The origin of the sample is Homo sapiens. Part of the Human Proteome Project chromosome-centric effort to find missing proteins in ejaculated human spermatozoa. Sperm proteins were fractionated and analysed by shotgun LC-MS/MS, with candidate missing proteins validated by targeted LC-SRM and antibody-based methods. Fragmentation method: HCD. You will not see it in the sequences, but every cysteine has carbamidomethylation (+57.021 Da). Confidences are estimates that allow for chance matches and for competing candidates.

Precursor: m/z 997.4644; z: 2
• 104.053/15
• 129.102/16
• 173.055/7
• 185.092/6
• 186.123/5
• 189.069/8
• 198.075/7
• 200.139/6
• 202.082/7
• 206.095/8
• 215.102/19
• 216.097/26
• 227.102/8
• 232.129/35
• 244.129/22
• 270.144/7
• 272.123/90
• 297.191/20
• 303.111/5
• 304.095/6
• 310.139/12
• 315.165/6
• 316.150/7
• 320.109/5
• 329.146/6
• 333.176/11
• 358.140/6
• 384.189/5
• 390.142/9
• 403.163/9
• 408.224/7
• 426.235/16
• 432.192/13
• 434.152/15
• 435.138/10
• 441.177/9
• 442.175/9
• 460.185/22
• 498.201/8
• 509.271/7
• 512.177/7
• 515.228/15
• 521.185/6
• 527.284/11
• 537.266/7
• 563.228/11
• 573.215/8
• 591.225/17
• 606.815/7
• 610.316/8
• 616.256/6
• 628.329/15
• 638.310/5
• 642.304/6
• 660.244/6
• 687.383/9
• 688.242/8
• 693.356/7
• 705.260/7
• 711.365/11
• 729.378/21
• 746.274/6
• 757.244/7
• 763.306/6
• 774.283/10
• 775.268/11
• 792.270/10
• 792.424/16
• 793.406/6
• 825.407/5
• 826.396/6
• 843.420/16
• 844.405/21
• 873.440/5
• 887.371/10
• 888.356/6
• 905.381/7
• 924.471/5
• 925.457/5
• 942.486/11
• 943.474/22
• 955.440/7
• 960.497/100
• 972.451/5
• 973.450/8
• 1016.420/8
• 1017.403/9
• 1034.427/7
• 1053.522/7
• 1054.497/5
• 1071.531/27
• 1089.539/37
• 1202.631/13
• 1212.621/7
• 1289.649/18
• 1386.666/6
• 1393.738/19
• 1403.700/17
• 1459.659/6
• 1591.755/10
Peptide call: DGVMGMNSIEPAKETTTNV
P(correct): 99%
Modified residues: none; Error: +0.5 ppm; Intensity explained: 66%; Bonds covered: 12 of 18; Species: Homo sapiens; Residues whose order the peaks leave open: D1-G2, P11-E14, N18-V19
Assigned peaks: y2 232.129, y3 333.176, y9 960.497, y10 1089.539, y11 1202.631, y12 1289.649, y13 1403.700, y15 1591.755, b2 173.055, b3 272.123, b4 403.163, b5 460.185, b6 591.225, b7 705.260, b9 905.381, b10 1034.427, b14 1459.659, y2-NH3 215.102, y3-H2O 315.165, y3-NH3 316.150, y9-H2O 942.486, y9-NH3 943.474, y10-H2O 1071.531, y13-NH3 1386.666, y13-H2O^2 693.356, b5-H2O 442.175, b6-H2O 573.215, b7-NH3 688.242, b8-H2O 774.283, b8-NH3 775.268, b9-H2O 887.371, b9-NH3 888.356, b10-H2O 1016.420, b10-NH3 1017.403, a3 244.129, a5 432.192, a6 563.228, MG internal 189.069, AK internal 200.139, NS internal 202.082, TN internal 216.097, EP internal 227.102, PAK internal 297.191, GMN internal 303.111, MGM internal 320.109, GMNS internal 390.142, EPAK internal 426.235, MGMN internal 434.152, PAKET internal 527.284, PAKETT internal 628.329, imm M 104.053